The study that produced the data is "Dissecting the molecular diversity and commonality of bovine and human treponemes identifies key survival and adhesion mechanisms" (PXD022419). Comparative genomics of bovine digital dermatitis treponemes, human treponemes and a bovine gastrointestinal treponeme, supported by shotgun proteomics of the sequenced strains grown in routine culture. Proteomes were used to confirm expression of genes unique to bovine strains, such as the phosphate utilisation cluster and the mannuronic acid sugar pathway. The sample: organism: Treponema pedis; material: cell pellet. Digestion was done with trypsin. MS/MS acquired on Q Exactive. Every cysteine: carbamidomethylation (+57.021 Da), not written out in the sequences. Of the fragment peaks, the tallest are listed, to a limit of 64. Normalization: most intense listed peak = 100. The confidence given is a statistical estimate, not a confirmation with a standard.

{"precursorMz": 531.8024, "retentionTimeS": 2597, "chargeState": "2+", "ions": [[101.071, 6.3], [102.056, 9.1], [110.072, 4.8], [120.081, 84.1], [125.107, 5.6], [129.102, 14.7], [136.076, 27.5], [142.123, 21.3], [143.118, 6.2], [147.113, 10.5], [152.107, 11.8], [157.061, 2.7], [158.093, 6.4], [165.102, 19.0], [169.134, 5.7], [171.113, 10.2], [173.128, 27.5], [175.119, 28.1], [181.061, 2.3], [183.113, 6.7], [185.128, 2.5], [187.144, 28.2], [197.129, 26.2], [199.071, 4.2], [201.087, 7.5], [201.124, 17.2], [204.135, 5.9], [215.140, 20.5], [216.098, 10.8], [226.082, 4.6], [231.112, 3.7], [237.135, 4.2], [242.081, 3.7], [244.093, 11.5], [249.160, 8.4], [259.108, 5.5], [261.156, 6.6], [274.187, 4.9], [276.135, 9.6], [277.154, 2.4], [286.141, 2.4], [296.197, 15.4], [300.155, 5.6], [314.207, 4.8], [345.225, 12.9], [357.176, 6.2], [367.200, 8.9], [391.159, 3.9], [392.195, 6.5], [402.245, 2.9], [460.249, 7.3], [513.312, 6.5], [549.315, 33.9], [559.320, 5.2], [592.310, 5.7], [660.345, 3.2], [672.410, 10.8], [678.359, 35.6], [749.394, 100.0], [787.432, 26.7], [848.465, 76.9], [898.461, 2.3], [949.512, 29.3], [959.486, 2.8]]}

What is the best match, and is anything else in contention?
LTVAEFQVR, 0.99

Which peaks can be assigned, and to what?
175.119 → y1
274.187 → y2
402.245 → y3
549.315 → y4
678.359 → y5
749.394 → y6
848.465 → y7
949.512 → y8
215.140 → b2
314.207 → b3
158.093 → y1-NH3
660.345 → y5-H2O
197.129 → b2-H2O
296.197 → b3-H2O
187.144 → a2
143.118 → internal-VA-CO
171.113 → internal-VA
173.128 → internal-TV-CO
183.113 → internal-TV-H2O
201.087 → internal-AE
201.124 → internal-TV
276.135 → internal-FQ
300.155 → internal-VAE
101.071 → imm Q
102.056 → imm E
120.081 → imm F

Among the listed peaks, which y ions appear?
y1, y2, y3, y4, y5, y6, y7 and y8.

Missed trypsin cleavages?
None.